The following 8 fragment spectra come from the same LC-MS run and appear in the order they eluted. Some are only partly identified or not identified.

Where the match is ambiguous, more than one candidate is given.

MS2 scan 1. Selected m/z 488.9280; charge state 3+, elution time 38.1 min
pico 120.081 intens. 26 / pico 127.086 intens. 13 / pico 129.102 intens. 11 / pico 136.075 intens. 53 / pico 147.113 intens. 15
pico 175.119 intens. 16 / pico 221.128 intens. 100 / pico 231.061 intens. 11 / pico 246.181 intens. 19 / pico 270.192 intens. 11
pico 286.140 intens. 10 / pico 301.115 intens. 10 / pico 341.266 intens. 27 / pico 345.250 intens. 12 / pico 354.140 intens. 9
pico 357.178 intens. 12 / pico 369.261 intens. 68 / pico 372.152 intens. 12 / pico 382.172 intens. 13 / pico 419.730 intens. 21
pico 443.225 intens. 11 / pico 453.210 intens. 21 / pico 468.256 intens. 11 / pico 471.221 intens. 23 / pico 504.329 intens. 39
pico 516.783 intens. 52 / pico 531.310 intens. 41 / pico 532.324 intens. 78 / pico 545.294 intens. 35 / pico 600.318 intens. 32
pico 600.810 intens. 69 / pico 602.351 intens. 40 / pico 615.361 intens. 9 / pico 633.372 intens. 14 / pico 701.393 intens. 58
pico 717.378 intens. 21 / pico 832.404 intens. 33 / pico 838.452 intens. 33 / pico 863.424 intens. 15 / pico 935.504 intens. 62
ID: RLVYTN(deam)DAGEVVK [confident]
Mass error: +0.1 ppm
Assigned peaks: 127.086 is b2-NH3++; 129.102 is y1-H2O; 136.075 is imm. Y; 147.113 is y1; 231.061 is N(deam)D internal; 246.181 is y2; 270.192 is b2; 286.140 is GEV internal; 341.266 is a3; 345.250 is y3; 357.178 is AGEV internal; 369.261 is b3; 504.329 is a4; 531.310 is y5; 532.324 is b4; 602.351 is y6; 615.361 is b5-H2O; 633.372 is b5; 717.378 is y7; 832.404 is y8; 863.424 is b7

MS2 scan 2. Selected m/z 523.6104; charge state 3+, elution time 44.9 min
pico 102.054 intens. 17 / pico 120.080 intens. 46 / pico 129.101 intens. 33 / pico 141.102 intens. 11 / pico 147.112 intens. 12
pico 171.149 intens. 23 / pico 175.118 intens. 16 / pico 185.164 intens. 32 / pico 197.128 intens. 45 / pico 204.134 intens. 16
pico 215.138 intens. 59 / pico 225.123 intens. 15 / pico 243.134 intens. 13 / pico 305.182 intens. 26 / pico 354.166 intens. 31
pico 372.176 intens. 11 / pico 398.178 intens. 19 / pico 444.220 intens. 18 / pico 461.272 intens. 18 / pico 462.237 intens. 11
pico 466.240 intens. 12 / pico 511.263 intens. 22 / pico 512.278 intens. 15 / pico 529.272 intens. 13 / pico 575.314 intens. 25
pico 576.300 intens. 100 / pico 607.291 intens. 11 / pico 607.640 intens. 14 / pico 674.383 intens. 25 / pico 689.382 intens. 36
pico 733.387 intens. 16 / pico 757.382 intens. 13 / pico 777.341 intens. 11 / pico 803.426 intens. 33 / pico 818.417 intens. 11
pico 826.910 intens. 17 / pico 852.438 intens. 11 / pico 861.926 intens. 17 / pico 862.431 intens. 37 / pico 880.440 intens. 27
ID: KITSFSSEIN(deam)GVTGK [confident]
Mass error: +0.0 ppm
Assigned peaks: 102.054 is imm. E; 120.080 is imm. F; 129.101 is y1-H2O; 147.112 is y1; 204.134 is y2; 305.182 is y3; 461.272 is y5; 576.300 is y6; 689.382 is y7; 733.387 is b7-H2O; 818.417 is y8; 862.431 is b8-H2O; 880.440 is b8

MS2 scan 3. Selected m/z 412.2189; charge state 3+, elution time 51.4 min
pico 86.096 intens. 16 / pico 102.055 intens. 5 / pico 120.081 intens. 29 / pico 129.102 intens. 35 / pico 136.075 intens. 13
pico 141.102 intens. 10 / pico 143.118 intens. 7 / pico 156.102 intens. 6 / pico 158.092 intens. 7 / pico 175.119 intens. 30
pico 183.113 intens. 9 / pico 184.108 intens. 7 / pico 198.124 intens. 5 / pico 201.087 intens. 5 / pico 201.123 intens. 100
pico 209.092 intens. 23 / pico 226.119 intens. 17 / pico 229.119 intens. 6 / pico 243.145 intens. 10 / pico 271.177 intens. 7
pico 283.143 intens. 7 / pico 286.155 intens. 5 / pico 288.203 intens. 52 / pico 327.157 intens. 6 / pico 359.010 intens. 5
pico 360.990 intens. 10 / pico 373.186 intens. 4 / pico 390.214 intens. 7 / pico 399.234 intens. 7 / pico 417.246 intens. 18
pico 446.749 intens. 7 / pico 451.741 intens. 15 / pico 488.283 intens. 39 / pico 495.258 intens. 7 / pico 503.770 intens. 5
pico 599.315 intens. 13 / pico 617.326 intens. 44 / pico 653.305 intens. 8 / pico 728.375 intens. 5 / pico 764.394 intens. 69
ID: DLNKFEAEIR [confident]
Mass error: -0.4 ppm
Assigned peaks: 86.096 is imm. L/I; 102.055 is imm. E; 120.081 is imm. F; 158.092 is y1-NH3; 175.119 is y1; 201.087 is EA internal; 201.123 is a2; 229.119 is b2; 243.145 is NK internal; 271.177 is y2-NH3; 288.203 is y2; 390.214 is NKF internal; 399.234 is y3-H2O; 417.246 is y3; 446.749 is y7++; 488.283 is y4; 495.258 is y8-NH3++; 503.770 is y8++; 599.315 is y5-H2O; 617.326 is y5; 764.394 is y6

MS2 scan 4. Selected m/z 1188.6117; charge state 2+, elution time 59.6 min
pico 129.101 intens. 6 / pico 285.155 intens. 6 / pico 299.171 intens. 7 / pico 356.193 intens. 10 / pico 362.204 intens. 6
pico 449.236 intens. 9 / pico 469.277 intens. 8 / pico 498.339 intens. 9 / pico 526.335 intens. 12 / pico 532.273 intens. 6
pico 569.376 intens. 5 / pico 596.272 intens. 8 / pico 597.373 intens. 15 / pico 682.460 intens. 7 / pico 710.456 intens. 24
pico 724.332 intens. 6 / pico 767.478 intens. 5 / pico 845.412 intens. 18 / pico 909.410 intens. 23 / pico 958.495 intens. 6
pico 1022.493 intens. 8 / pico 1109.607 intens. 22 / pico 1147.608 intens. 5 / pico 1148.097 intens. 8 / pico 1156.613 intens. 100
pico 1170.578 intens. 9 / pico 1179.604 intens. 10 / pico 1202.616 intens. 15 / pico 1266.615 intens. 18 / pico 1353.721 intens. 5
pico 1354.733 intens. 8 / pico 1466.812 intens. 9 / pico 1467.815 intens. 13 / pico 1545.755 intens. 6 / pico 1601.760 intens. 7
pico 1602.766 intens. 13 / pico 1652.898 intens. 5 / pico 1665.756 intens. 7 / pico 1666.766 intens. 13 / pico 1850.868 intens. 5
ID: KIGQVAIGGGGGNPFLGQQM(ox)SSQK selected as M+1 [probable]
Assigned peaks: 129.101 is y1-H2O; 285.155 is GQV internal; 299.171 is IGQ internal; 356.193 is GQVA internal; 362.204 is y3; 449.236 is y4; 498.339 is a5; 526.335 is b5; 532.273 is y5-CH4SO; 569.376 is a6; 596.272 is y5; 597.373 is b6; 682.460 is a7; 710.456 is b7; 724.332 is y6; 767.478 is b8; 845.412 is y8-CH4SO; 909.410 is y8; 958.495 is y9-CH4SO; 1022.493 is y9; 1109.607 is b13; 1179.604 is parent-NH3++; 1202.616 is y11-CH4SO; 1266.615 is y11; 1353.721 is b15; 1354.733 is b15 isotope; 1466.812 is b16; 1467.815 is b16 isotope; 1601.760 is y17-CH4SO; 1602.766 is y17-CH4SO isotope; 1665.756 is y17; 1666.766 is y17 isotope

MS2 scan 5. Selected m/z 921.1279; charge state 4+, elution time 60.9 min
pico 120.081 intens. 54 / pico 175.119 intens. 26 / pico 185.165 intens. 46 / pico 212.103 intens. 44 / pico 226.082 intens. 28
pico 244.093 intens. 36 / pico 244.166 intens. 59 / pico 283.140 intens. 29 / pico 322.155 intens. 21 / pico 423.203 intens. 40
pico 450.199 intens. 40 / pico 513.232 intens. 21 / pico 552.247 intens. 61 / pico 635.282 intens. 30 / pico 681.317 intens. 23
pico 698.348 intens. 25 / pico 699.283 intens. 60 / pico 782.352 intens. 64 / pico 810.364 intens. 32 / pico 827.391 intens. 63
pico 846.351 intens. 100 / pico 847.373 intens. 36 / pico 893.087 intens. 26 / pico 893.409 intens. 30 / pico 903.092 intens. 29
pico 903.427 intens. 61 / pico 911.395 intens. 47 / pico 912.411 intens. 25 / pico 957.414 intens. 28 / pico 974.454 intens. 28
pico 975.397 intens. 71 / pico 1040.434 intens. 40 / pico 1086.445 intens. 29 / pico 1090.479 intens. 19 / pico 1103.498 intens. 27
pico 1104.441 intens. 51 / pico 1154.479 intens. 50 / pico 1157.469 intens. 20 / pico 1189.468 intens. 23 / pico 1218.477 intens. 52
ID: VLNENQEFESNPNATEQEM(ox)NENEEFMETM(diox)R [unlikely]; alternatively VLNENQEFESNPNATEQEM(ox)NENEEFM(diox)ETMR [unlikely]
Assigned peaks under the best match: 120.081 is imm. F; 175.119 is y1; 185.165 is a2; 212.103 is NP internal; 226.082 is NE-H2O internal; 244.093 is NE internal; 283.140 is PNA internal; 513.232 is PNATE internal; 681.317 is b6-NH3; 698.348 is b6; 699.283 is y5; 810.364 is b7-NH3; 827.391 is b7; 846.351 is y6; 974.454 is b8; 975.397 is y7; 1103.498 is b9; 1104.441 is y8; 1157.469 is y19-CH4SO++; 1189.468 is y19++; 1218.477 is y9

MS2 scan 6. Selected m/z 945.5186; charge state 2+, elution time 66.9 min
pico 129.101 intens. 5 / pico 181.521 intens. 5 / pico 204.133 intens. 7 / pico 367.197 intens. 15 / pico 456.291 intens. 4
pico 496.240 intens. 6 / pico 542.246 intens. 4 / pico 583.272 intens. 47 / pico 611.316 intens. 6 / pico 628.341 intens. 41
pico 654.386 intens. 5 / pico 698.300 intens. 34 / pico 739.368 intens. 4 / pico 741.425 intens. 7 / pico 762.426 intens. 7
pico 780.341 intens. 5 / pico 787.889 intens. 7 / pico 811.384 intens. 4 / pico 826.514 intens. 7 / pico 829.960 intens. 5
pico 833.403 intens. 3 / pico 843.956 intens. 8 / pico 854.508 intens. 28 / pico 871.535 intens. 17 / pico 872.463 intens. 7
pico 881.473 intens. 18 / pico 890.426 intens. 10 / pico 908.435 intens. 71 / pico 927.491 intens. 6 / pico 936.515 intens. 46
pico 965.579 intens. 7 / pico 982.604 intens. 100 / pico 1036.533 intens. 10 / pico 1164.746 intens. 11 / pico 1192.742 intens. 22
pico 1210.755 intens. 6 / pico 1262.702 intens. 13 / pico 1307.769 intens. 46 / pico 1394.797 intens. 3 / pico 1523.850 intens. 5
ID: RTVVGDLLKPLN(deam)SEYGK [confident]
Mass error: -1.7 ppm
Assigned peaks: 129.101 is y1-H2O; 204.133 is y2; 367.197 is y3; 456.291 is b4; 496.240 is y4; 542.246 is PLN(deam)SE internal; 583.272 is y5; 611.316 is b6-NH3; 628.341 is b6; 654.386 is b12++; 698.300 is y6; 741.425 is b7; 762.426 is b14++; 811.384 is y7; 826.514 is a8; 843.956 is b15++; 854.508 is b8; 872.463 is b16++; 890.426 is y8-H2O; 908.435 is y8; 936.515 is parent-H2O++; 965.579 is b9-NH3; 982.604 is b9; 1036.533 is y9; 1164.746 is a11; 1192.742 is b11; 1262.702 is y11; 1307.769 is b12; 1394.797 is b13; 1523.850 is b14

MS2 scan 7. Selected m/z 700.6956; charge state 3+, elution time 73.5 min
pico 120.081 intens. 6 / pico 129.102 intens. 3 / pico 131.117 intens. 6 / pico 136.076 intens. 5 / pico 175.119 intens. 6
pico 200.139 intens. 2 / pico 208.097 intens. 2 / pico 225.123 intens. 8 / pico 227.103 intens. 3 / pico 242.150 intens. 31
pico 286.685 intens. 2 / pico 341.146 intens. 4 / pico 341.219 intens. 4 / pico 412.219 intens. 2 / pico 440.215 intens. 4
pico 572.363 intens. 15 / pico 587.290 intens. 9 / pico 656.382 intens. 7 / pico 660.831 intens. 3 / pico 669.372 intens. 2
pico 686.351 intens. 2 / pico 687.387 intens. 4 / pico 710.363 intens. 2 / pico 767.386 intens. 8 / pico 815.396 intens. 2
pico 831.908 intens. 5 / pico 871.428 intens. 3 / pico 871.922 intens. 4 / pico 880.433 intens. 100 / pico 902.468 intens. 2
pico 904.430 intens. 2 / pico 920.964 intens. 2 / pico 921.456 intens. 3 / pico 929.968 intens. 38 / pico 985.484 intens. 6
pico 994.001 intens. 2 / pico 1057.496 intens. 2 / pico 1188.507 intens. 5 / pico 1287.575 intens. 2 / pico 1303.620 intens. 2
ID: LQVPENVFVEEEN(deam)QLRR [confident]
Mass error: +0.1 ppm
Assigned peaks: 120.081 is imm. F; 175.119 is y1; 225.123 is b2-NH3; 227.103 is PE internal; 242.150 is b2; 286.685 is y4++; 341.146 is PEN internal; 341.219 is b3; 440.215 is VPEN internal; 572.363 is y4; 587.290 is y9++; 660.831 is y10++; 686.351 is PENVFV internal; 687.387 is y5; 710.363 is y11++; 767.386 is y12++; 831.908 is y13++; 871.428 is y14-H2O++; 871.922 is y14-NH3++; 880.433 is y14++; 920.964 is y15-H2O++; 921.456 is y15-NH3++; 929.968 is y15++; 985.484 is y16-NH3++; 994.001 is y16++; 1057.496 is y8-NH3; 1303.620 is y10-NH3

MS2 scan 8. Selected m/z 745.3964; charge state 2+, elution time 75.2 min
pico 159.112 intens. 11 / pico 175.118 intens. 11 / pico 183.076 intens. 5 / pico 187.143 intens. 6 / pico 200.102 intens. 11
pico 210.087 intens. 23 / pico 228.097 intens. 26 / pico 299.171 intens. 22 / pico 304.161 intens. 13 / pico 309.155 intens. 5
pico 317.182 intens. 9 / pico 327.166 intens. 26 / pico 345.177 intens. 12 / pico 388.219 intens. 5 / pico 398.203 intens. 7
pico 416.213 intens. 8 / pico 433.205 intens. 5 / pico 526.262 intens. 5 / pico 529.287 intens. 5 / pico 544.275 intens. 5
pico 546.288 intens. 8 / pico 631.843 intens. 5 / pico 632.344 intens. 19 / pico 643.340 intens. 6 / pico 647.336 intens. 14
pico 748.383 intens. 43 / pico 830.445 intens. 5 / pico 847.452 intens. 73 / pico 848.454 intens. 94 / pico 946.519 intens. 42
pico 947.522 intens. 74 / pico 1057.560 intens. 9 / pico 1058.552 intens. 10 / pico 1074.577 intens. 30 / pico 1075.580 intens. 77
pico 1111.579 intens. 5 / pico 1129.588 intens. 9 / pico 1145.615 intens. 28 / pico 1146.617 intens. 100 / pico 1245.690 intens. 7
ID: ASSVAQVVTTLQ(deam)ER [confident]
Mass error: -0.1 ppm
Assigned peaks: 175.118 is y1; 200.102 is AQ internal; 228.097 is b3-H2O; 299.171 is VAQ internal; 304.161 is y2; 317.182 is a4; 327.166 is b4-H2O; 345.177 is b4; 388.219 is a5; 398.203 is b5-H2O; 416.213 is b5; 433.205 is y3; 526.262 is b6-H2O; 544.275 is b6; 546.288 is y4; 643.340 is b7; 647.336 is y5; 748.383 is y6; 847.452 is y7; 946.519 is y8; 1057.560 is y9-NH3; 1074.577 is y9; 1145.615 is y10

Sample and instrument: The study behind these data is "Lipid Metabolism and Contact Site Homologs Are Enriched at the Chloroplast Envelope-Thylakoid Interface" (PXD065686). Material from Lathyrus oleraceus was analysed. Recorded for this sample: material: chloroplast membrane fraction; extract: sucrose gradient membrane fraction, in-gel tryptic digest. The proteins had been digested by trypsin. The peptides were measured on Orbitrap Eclipse.